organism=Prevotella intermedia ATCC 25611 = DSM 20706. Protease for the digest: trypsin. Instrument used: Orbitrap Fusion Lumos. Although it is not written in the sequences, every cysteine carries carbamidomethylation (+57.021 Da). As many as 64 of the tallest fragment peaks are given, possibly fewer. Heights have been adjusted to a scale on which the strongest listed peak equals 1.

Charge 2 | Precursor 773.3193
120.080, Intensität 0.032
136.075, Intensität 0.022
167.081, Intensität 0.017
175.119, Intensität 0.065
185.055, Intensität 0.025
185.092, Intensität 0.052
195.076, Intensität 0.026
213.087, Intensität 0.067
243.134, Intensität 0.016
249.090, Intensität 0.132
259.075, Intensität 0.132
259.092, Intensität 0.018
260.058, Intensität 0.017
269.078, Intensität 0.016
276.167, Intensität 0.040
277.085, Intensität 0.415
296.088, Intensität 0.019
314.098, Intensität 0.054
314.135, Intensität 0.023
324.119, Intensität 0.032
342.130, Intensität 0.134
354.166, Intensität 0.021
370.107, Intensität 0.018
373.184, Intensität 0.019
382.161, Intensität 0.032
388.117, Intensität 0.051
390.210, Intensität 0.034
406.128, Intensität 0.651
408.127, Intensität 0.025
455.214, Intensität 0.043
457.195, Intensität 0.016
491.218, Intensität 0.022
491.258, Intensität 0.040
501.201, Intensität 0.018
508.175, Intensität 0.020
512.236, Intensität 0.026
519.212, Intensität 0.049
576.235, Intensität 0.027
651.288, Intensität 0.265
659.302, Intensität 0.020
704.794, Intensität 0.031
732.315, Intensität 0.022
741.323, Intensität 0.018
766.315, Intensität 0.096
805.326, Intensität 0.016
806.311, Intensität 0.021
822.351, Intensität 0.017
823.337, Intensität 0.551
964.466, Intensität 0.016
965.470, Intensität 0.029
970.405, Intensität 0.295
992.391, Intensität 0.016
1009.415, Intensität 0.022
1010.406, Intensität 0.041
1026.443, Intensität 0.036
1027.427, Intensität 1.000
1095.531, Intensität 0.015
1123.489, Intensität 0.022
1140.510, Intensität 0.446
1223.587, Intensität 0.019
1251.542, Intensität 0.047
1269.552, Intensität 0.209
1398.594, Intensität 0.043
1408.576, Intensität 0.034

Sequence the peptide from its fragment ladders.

The precursor at m/z 773.3193 with charge 2+ has a neutral mass of 1544.624 Da.

Here is the y series, read from the C-terminus and starting from water plus a proton (19.018):
y1 175.119: +156.101 = R
y2 276.167: +101.048 = T
y3 390.210: +114.043 = N
y4 491.258: +101.048 = T
y5 651.288: +160.030 = C(+57.02)
y6 766.315: +115.027 = maybe D
y7 823.337: +57.022 = G
y8 970.405: +147.068 = F
y9 1027.427: +57.022 = G
y10 1140.510: +113.083 = L/I
y11 1269.552: +129.042 = E
y12 1398.594: +129.042 = E
Remaining mass between the last y ion and MH+: 147.04 = M(+15.99)

The b ions, taken from the N-terminus, build up from a proton (1.007):
b2 277.085: +276.078 = a mass that would fit E + M(+15.99)
b3 406.128: +129.043 = E
b4 519.212: +113.084 = L/I
b5 576.235: +57.023 = G

These steps get as far as M[Oxidation]EELGFG(115.027 Da)CTNTR, leaving the gaps open. Mass does not tell L from I, so L stands for either.

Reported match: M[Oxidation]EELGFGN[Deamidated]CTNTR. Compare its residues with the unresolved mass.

N[Deamidated] accounts for the 115.027 gap (calc. 115.027).
Whole peptide: calculated 1544.624 Da, measured 1544.624.

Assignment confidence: near certain
Annotation:
y9 1027.427
b3 406.128
y7 823.337
y10 1140.510
b2 277.085
y8 970.405
y5 651.288
y11 1269.552
b3-64 342.130
b2-18 259.075
a2 249.090
y6 766.315
b2-64 213.087
y1 175.119
b3-18 388.117
b4 519.212
y11-18 1251.542
b4-64 455.214
y12 1398.594
y9-17 1010.406
y2 276.167
y4 491.258
y3 390.210
imm F 120.080
b5 576.235
b5-64 512.236
a4 491.218
y10-17 1123.489
y9-18 1009.415
y7-17 806.311
b6-64 659.302
y3-17 373.184
b4-18 501.201
internal EE 259.092
precursor-64(2+) 741.323
internal EL 243.134
y7-18 805.326